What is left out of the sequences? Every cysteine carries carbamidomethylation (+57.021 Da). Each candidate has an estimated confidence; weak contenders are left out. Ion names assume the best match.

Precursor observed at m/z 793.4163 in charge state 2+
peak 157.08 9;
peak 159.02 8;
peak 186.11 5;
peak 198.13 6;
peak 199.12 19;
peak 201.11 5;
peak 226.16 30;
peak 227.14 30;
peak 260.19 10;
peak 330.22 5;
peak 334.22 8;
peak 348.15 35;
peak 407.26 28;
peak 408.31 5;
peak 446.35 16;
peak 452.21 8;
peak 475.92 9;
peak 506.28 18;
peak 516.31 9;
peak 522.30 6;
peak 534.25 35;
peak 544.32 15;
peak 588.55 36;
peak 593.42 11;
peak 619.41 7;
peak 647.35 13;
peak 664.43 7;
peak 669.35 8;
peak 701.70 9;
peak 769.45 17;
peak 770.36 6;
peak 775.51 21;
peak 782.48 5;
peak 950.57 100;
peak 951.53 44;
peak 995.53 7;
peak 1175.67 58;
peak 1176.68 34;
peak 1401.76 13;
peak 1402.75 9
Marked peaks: 407.26 = y3, 522.30 = y4, 669.35 = y5, 782.48 = y6, 950.57 = y8, 475.92 = y8++, 1175.67 = y10, 588.55 = y10++, 1401.76 = y12, 701.70 = y12++, 619.41 = b6-NH3, 157.08 = a2, 408.31 = y3 isotope, 951.53 = y8 isotope, 1176.68 = y10 isotope, 1402.75 = y12 isotope
Likeliest peptide: ALPEPQPALFDPYK
Posterior probability: 0.98
Modified residues: none
Theoretical neutral mass: 1584.8188 Da
Mass error: -0.5 ppm
Share of listed intensity explained: 53%
Precursor neutral mass: 1584.818 Da
Order not fixed by the main ion series: A1-L2, P3-E4, P5-Q6, P7-A8, P12-K14

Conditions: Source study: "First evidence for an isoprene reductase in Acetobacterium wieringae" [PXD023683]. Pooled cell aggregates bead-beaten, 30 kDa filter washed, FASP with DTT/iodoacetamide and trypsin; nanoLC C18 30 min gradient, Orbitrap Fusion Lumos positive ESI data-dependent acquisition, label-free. Proteins were subjected to digestion with trypsin. Peptides were fragmented with HCD and the spectra were recorded on Orbitrap Fusion Lumos. Fragment masses are of low resolution, good to about 0.5 m/z.